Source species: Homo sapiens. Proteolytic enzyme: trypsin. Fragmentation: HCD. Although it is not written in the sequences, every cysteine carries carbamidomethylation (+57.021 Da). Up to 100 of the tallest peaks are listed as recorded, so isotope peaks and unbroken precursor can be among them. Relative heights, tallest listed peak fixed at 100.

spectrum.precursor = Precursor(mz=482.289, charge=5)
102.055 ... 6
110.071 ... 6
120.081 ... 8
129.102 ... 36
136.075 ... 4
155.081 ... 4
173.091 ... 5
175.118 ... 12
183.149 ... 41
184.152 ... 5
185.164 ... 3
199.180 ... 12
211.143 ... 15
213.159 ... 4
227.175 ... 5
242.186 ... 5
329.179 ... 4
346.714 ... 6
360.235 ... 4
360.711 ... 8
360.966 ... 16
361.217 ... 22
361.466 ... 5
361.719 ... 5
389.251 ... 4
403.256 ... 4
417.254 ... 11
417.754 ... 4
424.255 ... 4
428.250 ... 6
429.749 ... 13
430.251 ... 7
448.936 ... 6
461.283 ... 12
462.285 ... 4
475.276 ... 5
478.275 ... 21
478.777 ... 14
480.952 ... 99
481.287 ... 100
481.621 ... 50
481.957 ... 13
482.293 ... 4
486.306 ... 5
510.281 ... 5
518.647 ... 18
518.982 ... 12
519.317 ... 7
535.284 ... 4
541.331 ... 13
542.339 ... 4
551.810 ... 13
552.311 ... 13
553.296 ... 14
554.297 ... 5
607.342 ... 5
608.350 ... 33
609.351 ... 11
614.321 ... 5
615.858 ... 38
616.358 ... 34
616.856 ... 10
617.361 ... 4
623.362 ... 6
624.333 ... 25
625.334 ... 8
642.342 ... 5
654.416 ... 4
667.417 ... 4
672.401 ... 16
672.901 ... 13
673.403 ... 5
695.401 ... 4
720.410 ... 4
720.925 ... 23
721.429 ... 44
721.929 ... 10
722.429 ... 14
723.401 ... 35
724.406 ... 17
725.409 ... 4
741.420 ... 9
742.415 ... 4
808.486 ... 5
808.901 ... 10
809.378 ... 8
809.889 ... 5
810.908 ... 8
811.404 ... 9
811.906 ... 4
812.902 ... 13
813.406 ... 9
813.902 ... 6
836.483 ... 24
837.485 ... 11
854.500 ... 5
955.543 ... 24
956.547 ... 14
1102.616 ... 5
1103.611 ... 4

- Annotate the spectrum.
  175.12 -> y1 +R, 360.24 -> y3 +GK, 461.28 -> y4 +T, 608.35 -> y5 +F, 721.43 -> y6 +L, 361.22 -> y6 2+, 429.75 -> y7 2+ +H, 955.54 -> y8 +P, 478.28 -> y8 2+, 1102.62 -> y9 +F, 551.81 -> y9 2+, 615.86 -> y10 2+ +K, 672.40 -> y11 2+ +I, 720.93 -> y12 2+ +P, 518.65 -> y13 3+ +L, 642.34 -> b6, 741.42 -> b7 +V, 854.50 -> b8 +I, 607.34 -> y10-NH3 2+, 424.26 -> b4-H2O, 553.30 -> b5-H2O, 624.33 -> b6-H2O, 723.40 -> b7-H2O, 836.48 -> b8-H2O, 102.06 -> a1, 173.09 -> a2, 482.29 -> precursor 5+, 183.15 -> internal LP-CO, 185.16 -> internal VI-CO, 199.18 -> internal IL-CO, 211.14 -> internal LP, 213.16 -> internal VI, 227.18 -> internal IL, 242.19 -> internal LK, 329.18 -> internal KEA, 389.25 -> internal IKF, 428.25 -> internal KEAV, 486.31 -> internal PIKF, 510.28 -> internal KFPH, 110.07 -> imm. H, 120.08 -> imm. F, 184.15 -> internal LP-CO M+1, 361.72 -> y6 2+ M+1, 430.25 -> y7 2+ M+1, 462.29 -> y4 M+1, 478.78 -> y8 2+ M+1, 518.98 -> y13 3+ M+1, 519.32 -> y13 3+ M+2, 552.31 -> y9 2+ M+1, 554.30 -> b5-H2O M+1, 609.35 -> y5 M+1, 616.36 -> y10 2+ M+1, 616.86 -> y10 2+ M+2, 617.36 -> y10 2+ M+3, 625.33 -> b6-H2O M+1, 672.90 -> y11 2+ M+1, 673.40 -> y11 2+ M+2, 722.43 -> y6 M+1, 724.41 -> b7-H2O M+1, 725.41 -> b7-H2O M+2, 837.49 -> b8-H2O M+1, 956.55 -> y8 M+1, 1103.61 -> y9 M+1

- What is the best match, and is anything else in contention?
  #1 EALKEAVILPIKFPHLFTGKR - 0.99

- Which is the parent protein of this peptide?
  Vacuolar protein sorting-associated protein 4A (VPS4A, Q9UN37), residues 137 to 157 (shared; other genes: 1).

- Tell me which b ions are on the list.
  b6, b7 and b8.

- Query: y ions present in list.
  y1, y3, y4, y5, y6, y7, y8, y9, y10, y11, y12 and y13.

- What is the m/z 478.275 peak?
  The identity of the m/z 478.275 peak is y8 2+: the last 8 residues (PHLFTGKR), charge 2+.